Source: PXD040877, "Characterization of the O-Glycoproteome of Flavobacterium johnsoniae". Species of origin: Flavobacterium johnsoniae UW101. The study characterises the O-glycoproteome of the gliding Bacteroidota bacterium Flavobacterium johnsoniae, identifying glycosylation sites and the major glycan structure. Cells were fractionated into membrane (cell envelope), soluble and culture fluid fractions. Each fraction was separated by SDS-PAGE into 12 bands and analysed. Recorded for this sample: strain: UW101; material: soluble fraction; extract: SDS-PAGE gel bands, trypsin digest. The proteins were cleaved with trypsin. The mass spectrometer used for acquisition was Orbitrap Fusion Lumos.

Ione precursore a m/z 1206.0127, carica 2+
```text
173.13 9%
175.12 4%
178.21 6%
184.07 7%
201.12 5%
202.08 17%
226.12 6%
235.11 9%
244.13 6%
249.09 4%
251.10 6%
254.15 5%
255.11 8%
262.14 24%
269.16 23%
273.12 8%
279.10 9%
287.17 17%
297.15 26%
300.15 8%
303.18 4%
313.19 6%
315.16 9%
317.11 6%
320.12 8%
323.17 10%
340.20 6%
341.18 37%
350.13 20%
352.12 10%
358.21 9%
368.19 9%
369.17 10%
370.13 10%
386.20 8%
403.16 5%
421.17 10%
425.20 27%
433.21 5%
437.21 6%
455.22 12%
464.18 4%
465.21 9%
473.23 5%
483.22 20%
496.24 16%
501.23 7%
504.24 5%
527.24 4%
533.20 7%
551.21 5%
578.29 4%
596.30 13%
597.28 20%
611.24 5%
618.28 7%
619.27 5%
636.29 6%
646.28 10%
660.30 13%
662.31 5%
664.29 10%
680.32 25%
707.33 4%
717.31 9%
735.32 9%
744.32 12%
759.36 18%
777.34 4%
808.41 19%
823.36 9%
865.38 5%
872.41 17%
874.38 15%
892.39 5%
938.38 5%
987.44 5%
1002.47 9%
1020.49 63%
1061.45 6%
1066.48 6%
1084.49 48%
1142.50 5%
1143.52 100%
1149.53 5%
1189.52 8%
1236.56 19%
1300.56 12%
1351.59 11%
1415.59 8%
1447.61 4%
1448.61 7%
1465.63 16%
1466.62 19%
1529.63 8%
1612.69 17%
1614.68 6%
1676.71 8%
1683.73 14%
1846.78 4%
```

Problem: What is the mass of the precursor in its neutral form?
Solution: By the relation M = (m/z − 1.00728) × 2, M is 2410.011 Da.

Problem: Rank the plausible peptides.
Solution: GGSIADYAFNDSEPDKM[Oxidation]TAYDK
Est. probability: 99%

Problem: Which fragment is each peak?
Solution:
1020.49  y9-64
1084.49  y9
341.18  internal-PDK
425.20  y3
297.15  b4-18
680.32  y6-64
262.14  y2
597.28  y5
350.13  internal-ADY
483.22  b6-18
808.41  y7-64
1466.62  y13-64 iso1
1236.56  y11-64
872.41  y7
287.17  a4
1612.69  y14-64
202.08  b3
496.24  y4
1465.63  y13-64
1683.73  y15-64
660.30  internal-PDKM[Oxidation]TA
744.32  y6
1300.56  y11
1351.59  y12-64
664.29  b7
646.28  b7-18
421.17  internal-ADYA
358.21  a5
735.32  b8
368.19  b5-18
717.31  b8-18
315.16  b4
1676.71  y14
386.20  b5
300.15  internal-IAD
1415.59  y12
320.12  internal-M[Oxidation]TA
1529.63  y13
184.07  b3-18
501.23  b6
636.29  a7
1066.48  y9-18
317.11  internal-NDS
244.13  y2-18
473.23  a6
987.44  y8
1149.53  y10-64
707.33  a8
464.18  internal-FNDS

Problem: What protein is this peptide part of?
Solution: GldK (gldK, A5FIS8), residues 122 to 143.

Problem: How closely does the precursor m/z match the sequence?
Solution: The theoretical value, m/z 1206.0208, yields a relative error of -6.7 ppm.